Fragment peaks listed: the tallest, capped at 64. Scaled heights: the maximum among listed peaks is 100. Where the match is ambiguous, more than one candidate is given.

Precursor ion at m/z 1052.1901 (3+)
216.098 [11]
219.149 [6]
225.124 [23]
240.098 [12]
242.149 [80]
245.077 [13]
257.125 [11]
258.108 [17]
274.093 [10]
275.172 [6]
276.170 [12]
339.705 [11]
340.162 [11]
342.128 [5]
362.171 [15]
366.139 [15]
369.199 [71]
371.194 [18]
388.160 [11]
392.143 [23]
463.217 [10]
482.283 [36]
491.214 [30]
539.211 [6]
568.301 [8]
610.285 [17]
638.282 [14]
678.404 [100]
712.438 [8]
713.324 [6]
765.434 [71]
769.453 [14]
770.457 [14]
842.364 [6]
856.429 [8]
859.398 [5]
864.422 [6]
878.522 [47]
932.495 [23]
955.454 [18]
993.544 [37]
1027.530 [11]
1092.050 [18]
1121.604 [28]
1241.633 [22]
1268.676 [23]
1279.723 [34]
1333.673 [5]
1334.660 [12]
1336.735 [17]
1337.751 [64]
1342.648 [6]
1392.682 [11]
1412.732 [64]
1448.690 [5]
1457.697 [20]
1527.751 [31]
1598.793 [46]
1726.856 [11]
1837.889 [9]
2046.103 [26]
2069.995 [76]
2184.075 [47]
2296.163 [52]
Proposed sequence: LQETSNWLLSQQQADGSFQDLSPVIH[+57.0215]R
Confidence in the match: 75%
Runners-up: n/a
Precursor neutral mass: 3153.548 Da
Assignments:
216.098 [11] = int SQ
219.149 [6] = n/a
225.124 [23] = b(2)-NH3
240.098 [12] = int QE-H2O
242.149 [80] = b(2)
245.077 [13] = n/a
257.125 [11] = int QQ
258.108 [17] = int QE
274.093 [10] = n/a
275.172 [6] = n/a
276.170 [12] = n/a
339.705 [11] = y(5)++
340.162 [11] = n/a
342.128 [5] = n/a
362.171 [15] = n/a
366.139 [15] = n/a
369.199 [71] = y(2)
371.194 [18] = b(3)
388.160 [11] = int SNW
392.143 [23] = n/a
463.217 [10] = n/a
482.283 [36] = y(3)
491.214 [30] = n/a
539.211 [6] = n/a
568.301 [8] = n/a
610.285 [17] = n/a
638.282 [14] = n/a
678.404 [100] = y(5)
712.438 [8] = n/a
713.324 [6] = n/a
765.434 [71] = y(6)
769.453 [14] = n/a
770.457 [14] = n/a
842.364 [6] = b(7)-NH3
856.429 [8] = n/a
859.398 [5] = b(7)
864.422 [6] = n/a
878.522 [47] = y(7)
932.495 [23] = n/a
955.454 [18] = b(8)-NH3
993.544 [37] = y(8)
1027.530 [11] = n/a
1092.050 [18] = y(19)++
1121.604 [28] = y(9)
1241.633 [22] = y(21)++
1268.676 [23] = y(10)
1279.723 [34] = n/a
1333.673 [5] = n/a
1334.660 [12] = n/a
1336.735 [17] = n/a
1337.751 [64] = n/a
1342.648 [6] = n/a
1392.682 [11] = y(24)++
1412.732 [64] = y(12)
1448.690 [5] = y(25)-NH3++
1457.697 [20] = n/a
1527.751 [31] = y(13)
1598.793 [46] = y(14)
1726.856 [11] = y(15)
1837.889 [9] = y(16)-NH3
2046.103 [26] = n/a
2069.995 [76] = y(18)
2184.075 [47] = n/a
2296.163 [52] = y(20)

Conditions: Sample origin: Homo sapiens. Experimental condition: material: cerebrospinal fluid. Proteins were subjected to digestion with trypsin. Spectra from Q Exactive. Peaks come from MaxQuant's processed lists, in which most multiply charged fragments are given as 1+.